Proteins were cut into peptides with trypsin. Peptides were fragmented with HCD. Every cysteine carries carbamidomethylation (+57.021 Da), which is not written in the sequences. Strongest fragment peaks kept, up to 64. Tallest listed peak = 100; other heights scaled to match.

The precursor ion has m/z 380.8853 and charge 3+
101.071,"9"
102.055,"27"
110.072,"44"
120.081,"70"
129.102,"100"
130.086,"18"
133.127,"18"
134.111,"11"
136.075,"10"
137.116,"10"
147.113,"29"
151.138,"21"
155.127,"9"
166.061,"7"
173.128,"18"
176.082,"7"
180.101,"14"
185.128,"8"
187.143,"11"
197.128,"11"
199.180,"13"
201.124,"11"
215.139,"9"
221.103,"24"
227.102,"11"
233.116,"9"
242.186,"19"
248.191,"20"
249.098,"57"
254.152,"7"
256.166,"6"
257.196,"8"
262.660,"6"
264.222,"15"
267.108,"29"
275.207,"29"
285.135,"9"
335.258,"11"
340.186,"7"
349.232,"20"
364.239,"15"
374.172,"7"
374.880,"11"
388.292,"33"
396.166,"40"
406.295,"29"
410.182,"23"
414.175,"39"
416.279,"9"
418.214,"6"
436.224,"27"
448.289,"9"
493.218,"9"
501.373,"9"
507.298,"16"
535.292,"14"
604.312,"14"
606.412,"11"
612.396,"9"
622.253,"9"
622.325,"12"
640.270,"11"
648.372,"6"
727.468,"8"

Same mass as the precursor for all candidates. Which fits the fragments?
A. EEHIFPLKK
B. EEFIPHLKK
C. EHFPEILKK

The answer is C.

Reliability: 99%
What each peak is: 147.113 y1, 275.207 y2, 388.292 y3, 501.373 y4, 727.468 y6, 364.239 y6²⁺, 267.108 b2, 414.175 b3, 640.270 b5, 129.102 y1-H2O, 130.086 y1-NH3, 257.196 y2-H2O, 249.098 b2-H2O, 396.166 b3-H2O, 493.218 b4-H2O, 102.055 a1, 374.880 precursor-H2O³⁺, 227.102 internal PE, 242.186 internal LK, 285.135 internal HF, 340.186 internal PEI, 374.172 internal FPE, 110.072 imm. H, 120.081 imm. F